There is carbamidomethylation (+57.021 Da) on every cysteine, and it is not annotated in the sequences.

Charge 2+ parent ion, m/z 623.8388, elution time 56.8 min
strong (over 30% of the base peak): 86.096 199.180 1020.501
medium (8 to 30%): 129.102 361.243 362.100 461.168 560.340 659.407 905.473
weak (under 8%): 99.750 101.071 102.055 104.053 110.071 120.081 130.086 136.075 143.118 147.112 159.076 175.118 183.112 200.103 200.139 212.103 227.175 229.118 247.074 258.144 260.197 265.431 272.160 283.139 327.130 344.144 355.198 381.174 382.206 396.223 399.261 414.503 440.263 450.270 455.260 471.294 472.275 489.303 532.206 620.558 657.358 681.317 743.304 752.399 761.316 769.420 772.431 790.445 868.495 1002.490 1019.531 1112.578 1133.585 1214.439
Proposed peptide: LIDDMVAQTLK 0.99
Modifications: none
Chemical formula: C54H95N13O18S
Intensity explained: 82%
Bond coverage: 10 of 10
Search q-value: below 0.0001
Order taken from the database: none
Marked peaks: 86.096 is imm(L/I) | 101.071 is imm(Q) | 104.053 is imm(M) | 129.102 is y1-H2O | 130.086 is y1-NH3 | 147.112 is y1 | 199.180 is a2 | 200.103 is int(AQ) | 227.175 is b2 | 229.118 is int(ID) | 247.074 is int(DM) | 260.197 is y2 | 272.160 is y5-NH3++ | 344.144 is int(IDD) | 361.243 is y3 | 362.100 is int(DDM) | 461.168 is int(DDMV) | 471.294 is y4-H2O | 472.275 is y4-NH3 | 489.303 is y4 | 560.340 is y5 | 659.407 is y6 | 772.431 is y7-H2O | 790.445 is y7 | 905.473 is y8 | 1002.490 is y9-H2O | 1020.501 is y9 | 1133.585 is y10

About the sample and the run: The sample material stems from Schistosoma mansoni. Sample details: material: esophageal fragment of adult worm; time: adult, 45 days after mouse infection. Protein digestion was performed with trypsin. Data acquired on Q Exactive HF.